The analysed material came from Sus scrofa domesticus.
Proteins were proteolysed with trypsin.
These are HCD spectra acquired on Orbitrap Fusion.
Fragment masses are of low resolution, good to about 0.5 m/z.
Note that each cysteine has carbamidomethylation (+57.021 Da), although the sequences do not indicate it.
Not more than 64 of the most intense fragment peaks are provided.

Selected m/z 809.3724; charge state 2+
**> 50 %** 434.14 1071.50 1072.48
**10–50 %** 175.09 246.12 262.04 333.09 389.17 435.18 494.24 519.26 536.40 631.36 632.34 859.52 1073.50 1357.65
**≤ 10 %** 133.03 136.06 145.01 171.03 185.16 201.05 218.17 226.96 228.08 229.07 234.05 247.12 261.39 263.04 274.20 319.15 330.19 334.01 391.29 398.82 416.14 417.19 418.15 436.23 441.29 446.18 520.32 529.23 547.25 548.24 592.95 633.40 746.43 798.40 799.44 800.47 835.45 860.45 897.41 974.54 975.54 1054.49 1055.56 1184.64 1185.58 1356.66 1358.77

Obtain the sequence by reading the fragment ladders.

Given a precursor m/z of 809.3724 and a charge of 2+, the neutral mass equals 1616.730 Da.

Reading the y ions from the C-terminus, with water plus a proton (19.018) as the start:
y1 175.09: +156.07 = R
y2 274.20: +99.11 = V
y4 494.24: +220.04 = a gap that could be G + Y
y5 631.36: +137.12 = H
y6 746.43: +115.07 = D
y7 859.52: +113.09 = L/I
y8 974.54: +115.02 = D
y9 1071.50: +96.96 = P
y10 1184.64: +113.14 = L/I
y12 1356.66: +172.02 = a gap that could be A + T, or D + G
Final y -> MH+: 261.08 = a gap that could be C(+57.02) + T, or F + N, or M(+15.99) + N

b ions: N-terminus first, starting mass one proton (1.007):
b2 262.04: +261.03 = a gap that could be C(+57.02) + T, or F + N, or M(+15.99) + N
b3 319.15: +57.11 = G
b4 434.14: +114.99 = D
b5 547.25: +113.11 = L/I

That gives [261.03 Da]GDLPDLDH[220.04 Da]VR; these steps do not settle the rest. Each L may be isoleucine.

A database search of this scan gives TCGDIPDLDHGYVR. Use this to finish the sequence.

The gap of 261.03 is TC(cam), calculated 261.078.
The gap of 220.04 is GY, calculated 220.085.
Peptide mass: 1616.725 Da (calculated).

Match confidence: 0.99
Interpreted peaks: imm Y = 136.06 | y1+ = 175.09 | a2+ = 234.05 | b2+ = 262.04 | y2+ = 274.20 | b3+ = 319.15 | b4-H2O+ = 416.14 | b4+ = 434.14 | b4+ 13C = 435.18 | y4+ = 494.24 | a5+ = 519.26 | b5-H2O+ = 529.23 | y9++ = 536.40 | b5+ = 547.25 | y10++ = 592.95 | y5+ = 631.36 | y5+ 13C = 632.34 | y6+ = 746.43 | precursor-H2O++ = 800.47 | y7+ = 859.52 | y7+ 13C = 860.45 | y8+ = 974.54 | y8+ 13C = 975.54 | y9-NH3+ = 1054.49 | y9-NH3+ 13C = 1055.56 | y9+ = 1071.50 | y9+ 13C = 1072.48 | y10+ = 1184.64 | y12+ = 1356.66